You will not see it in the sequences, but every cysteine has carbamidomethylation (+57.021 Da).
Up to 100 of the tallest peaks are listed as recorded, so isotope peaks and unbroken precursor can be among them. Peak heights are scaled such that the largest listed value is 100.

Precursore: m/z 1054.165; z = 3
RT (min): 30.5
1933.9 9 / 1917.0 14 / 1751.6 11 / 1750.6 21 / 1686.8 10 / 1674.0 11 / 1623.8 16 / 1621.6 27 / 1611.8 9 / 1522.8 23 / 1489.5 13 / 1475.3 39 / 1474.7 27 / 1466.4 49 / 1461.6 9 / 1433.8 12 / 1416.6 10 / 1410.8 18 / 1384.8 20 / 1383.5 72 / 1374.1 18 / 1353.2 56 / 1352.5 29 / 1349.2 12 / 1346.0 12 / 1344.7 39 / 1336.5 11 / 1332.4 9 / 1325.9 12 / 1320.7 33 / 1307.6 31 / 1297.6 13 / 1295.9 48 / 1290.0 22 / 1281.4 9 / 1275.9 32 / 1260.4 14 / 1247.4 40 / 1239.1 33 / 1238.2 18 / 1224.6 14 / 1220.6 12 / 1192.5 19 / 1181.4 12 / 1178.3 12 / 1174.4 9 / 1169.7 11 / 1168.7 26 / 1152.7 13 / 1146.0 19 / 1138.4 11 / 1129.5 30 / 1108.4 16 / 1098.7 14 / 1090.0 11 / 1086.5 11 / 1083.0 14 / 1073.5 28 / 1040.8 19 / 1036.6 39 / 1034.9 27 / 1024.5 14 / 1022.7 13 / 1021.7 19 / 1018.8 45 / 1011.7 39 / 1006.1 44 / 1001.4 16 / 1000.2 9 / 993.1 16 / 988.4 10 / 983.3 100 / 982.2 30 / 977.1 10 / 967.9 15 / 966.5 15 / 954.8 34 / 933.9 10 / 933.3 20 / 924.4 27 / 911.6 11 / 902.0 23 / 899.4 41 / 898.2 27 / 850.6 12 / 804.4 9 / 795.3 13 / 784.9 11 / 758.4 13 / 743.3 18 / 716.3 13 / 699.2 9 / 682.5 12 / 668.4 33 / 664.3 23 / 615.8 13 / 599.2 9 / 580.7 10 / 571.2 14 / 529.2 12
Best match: NVDKNDEAEYVCIAENKAGEQDASIHLK
P(correct): 0.99
Modifications: only the fixed ones
Molecular formula: C132H210N38O50S
Calculated monoisotopic mass: 3159.4779 Da
Bond coverage: 10 of 27
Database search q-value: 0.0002
From protein: Neural cell adhesion molecule 1 (Ncam1, P13596)
Taxon: Rattus norvegicus
Neutral mass: 3159.473 Da
Ion assignments: 571.2 b5, 668.4 y6, 716.3 y19(3+), 911.6 y8, 983.3 y26(3+), 1073.5 y19(2+), 1138.4 y20(2+), 1168.7 y11, 1169.7 y11 isotope, 1238.2 y22(2+) or b22-18(2+), 1247.4 b22(2+), 1260.4 b11-17, 1295.9 y23(2+), 1410.8 y13, 1416.6 y25(2+), 1474.7 y26(2+), 1621.6 b14, 1750.6 b15, 1751.6 b15 isotope

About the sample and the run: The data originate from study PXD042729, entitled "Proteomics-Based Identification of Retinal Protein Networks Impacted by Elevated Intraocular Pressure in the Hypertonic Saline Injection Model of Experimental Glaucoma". The sample was obtained from Rattus norvegicus. Conditions of this sample: strain: Brown Norway; material: retina; health: ocular hypertension; treatment: hypertonic saline episcleral vein injection; time: 3 weeks after ocular hypertension. The digesting enzyme was trypsin. What were the spectra measured on? LTQ Orbitrap Velos. MS2 resolution: low (0.5 m/z tolerance).